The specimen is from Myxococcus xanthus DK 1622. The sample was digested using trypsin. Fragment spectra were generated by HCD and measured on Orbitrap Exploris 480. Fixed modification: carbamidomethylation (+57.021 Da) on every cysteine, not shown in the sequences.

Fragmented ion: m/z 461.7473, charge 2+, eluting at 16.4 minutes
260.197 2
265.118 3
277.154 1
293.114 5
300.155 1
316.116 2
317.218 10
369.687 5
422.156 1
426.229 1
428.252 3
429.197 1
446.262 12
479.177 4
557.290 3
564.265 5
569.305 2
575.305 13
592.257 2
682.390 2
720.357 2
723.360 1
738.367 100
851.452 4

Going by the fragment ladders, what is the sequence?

The precursor ion at m/z 461.7473 carries charge 2+, so its neutral mass is 921.480 Da.

Starting from water plus a proton (19.018), the y series reads from the C-terminus:
y2 260.197: +241.179 = maybe K + L/I; order not shown
y3 317.218: +57.021 = G
y4 446.262: +129.044 = E
y5 575.305: +129.043 = E
y6 738.367: +163.062 = Y
y7 851.452: +113.085 = L/I
How far from the last y ion to MH+? 71.04 = A

The steps fix ALYEEG[gap 241.179], where a mass stands for residues that they leave open. Mass does not tell L from I, so L stands for either.

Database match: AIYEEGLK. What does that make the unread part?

LK weighs 241.179, for the gap of 241.179.
Its calculated mass is 921.481 Da, and the precursor gives 921.480.

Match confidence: 0.99
Peak annotations: y2 = 260.197, y3 = 317.218, y4 = 446.262, y5 = 575.305, y6 = 738.367, y6^2 = 369.687, y7 = 851.452, y7^2 = 426.229, y4-18 = 428.252, y5-18 = 557.290, y6-18 = 720.357, internal-YE-28 = 265.118, internal-IY = 277.154, internal-YE = 293.114, internal-EGL = 300.155, internal-EEG = 316.116, internal-YEE = 422.156, internal-EEGL = 429.197, internal-YEEG = 479.177